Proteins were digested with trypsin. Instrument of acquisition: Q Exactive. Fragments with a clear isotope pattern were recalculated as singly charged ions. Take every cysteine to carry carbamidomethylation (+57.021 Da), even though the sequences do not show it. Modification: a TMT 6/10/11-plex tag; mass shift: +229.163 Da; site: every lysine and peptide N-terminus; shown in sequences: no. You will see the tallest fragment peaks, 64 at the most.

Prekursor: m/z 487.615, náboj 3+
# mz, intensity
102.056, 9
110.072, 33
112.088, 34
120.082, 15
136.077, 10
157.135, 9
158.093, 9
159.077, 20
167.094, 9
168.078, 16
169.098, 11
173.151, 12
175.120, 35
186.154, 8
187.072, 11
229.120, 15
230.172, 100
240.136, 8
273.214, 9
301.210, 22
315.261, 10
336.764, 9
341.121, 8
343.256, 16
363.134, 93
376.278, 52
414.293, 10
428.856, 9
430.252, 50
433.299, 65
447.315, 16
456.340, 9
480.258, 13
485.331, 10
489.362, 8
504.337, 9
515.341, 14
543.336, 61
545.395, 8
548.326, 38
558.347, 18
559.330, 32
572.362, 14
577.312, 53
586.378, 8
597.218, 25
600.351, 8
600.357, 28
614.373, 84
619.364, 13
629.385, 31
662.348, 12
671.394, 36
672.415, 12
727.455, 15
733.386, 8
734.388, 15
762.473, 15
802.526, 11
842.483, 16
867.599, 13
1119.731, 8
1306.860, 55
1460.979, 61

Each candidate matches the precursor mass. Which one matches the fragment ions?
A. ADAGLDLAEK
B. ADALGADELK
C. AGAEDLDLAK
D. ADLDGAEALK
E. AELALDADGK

E: AELALDADGK.

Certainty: high, 99%
Ion assignments: E immonium 102.056, cleaved tag 230.172, a1 273.214, b1 301.210, y1 376.278, b2 430.252, y2 433.299, a3 515.341, b3 543.336, y3 548.326, a4 586.378, b4 614.373, y4 619.364, b5 727.455, y5 734.388, b6 842.483